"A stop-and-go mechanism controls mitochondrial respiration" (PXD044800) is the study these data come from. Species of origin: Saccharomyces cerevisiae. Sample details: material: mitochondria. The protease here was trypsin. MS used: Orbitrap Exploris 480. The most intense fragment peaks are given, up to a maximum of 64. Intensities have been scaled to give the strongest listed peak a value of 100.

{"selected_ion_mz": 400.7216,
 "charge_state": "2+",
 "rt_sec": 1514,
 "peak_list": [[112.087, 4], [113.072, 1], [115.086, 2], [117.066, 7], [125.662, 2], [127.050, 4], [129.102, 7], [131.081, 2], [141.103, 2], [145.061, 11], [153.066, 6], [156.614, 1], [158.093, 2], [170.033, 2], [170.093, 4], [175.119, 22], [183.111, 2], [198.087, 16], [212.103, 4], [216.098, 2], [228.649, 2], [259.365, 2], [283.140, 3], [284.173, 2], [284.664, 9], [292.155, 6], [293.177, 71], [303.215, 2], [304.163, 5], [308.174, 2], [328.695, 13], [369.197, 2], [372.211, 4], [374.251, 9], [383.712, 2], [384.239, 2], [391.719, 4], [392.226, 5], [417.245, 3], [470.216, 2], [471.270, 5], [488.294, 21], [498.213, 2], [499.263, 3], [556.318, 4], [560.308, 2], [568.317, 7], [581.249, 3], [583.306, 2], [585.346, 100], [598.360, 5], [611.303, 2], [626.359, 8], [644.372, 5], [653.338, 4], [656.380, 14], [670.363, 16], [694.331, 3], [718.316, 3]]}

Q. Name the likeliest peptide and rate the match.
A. GSAPNAKR - confident, 99%

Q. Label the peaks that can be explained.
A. Imm-R-NH3 = 112.087, a2 = 117.066, b2-H2O = 127.050, b2 = 145.061, y1-NH3 = 158.093, y1 = 175.119, b3-H2O = 198.087, int. PN = 212.103, b3 = 216.098, int. APN = 283.140, y5-NH3++ = 284.664, y5++ = 293.177, y2 = 303.215, y6++ = 328.695, y7++ = 372.211, y3 = 374.251, parent-H2O++ = 391.719, y4-NH3 = 471.270, y4 = 488.294, y5-NH3 = 568.317, y5 = 585.346, y6 = 656.380

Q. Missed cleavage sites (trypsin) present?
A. Missed sites: 1, after K7.

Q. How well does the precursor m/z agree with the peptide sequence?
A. The expected m/z is 400.7223, making the error -1.8 ppm.

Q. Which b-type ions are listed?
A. b2 and b3.

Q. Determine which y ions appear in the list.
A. y1, y2, y3, y4, y5, y6 and y7.